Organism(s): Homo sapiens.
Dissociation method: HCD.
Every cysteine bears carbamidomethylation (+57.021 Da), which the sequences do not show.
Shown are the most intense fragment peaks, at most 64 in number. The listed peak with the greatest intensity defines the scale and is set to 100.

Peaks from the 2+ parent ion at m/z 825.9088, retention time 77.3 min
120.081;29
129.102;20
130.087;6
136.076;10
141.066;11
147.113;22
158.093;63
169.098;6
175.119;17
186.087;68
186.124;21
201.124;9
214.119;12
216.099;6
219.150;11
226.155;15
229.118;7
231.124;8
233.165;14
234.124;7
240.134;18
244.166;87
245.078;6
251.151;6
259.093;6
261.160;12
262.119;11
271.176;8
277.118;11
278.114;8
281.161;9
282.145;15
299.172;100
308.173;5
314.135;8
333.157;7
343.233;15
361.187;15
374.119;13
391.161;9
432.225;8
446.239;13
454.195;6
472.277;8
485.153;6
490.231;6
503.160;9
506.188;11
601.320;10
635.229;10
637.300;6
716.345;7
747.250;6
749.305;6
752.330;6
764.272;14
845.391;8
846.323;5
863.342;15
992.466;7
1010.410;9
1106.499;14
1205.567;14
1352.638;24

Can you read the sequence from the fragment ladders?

The neutral mass is 1649.803 Da for the 2+ precursor at m/z 825.9088.

y ions in order from the C-terminus, measured from water plus a proton (19.018):
y1 147.113: +128.095 = K
y2 244.166: +97.053 = P
y3 343.233: +99.067 = V
y4 472.277: +129.044 = E
y5 601.320: +129.043 = E
y6 716.345: +115.025 = D
y7 845.391: +129.046 = E
y8 992.466: +147.075 = F
y9 1106.499: +114.033 = N
y10 1205.567: +99.068 = V
y11 1352.638: +147.071 = F
Step from the last y ion to MH+: 298.17 = a gap that this step does not resolve

b ions read from the N-terminal end; the starting point is a proton (1.007):
b2 186.087: +185.080 = a gap, perhaps A + N, or G + Q
b3 299.172: +113.085 = L/I
b4 446.239: +147.067 = F

Combined: <185.080>LFVNFEDEEVPK. These steps give only the mass of each gap. L is written for L/I.

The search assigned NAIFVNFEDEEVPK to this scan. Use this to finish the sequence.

185.080 = NA (calculated 185.080)
Total: 1649.794 Da calculated, 1649.803 Da from the precursor.

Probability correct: 99%
Peak annotations: 147.113 (y1), 244.166 (y2), 343.233 (y3), 472.277 (y4), 601.320 (y5), 716.345 (y6), 845.391 (y7), 992.466 (y8), 1106.499 (y9), 1205.567 (y10), 1352.638 (y11), 186.087 (b2), 299.172 (b3), 446.239 (b4), 129.102 (y1-H2O), 130.087 (y1-NH3), 226.155 (y2-H2O), 281.161 (b3-H2O), 282.145 (b3-NH3), 158.093 (a2), 271.176 (a3), 186.124 (internal VN-CO), 201.124 (internal EV-CO), 214.119 (internal VN), 229.118 (internal EV), 233.165 (internal IF-CO), 234.124 (internal NF-CO), 245.078 (internal ED), 259.093 (internal EE), 261.160 (internal IF), 262.119 (internal NF), 277.118 (internal FE), 361.187 (internal FVN), 374.119 (internal EDE), 391.161 (internal NFE), 490.231 (internal VNFE), 503.160 (internal EDEE), 506.188 (internal NFED), 120.081 (immonium F)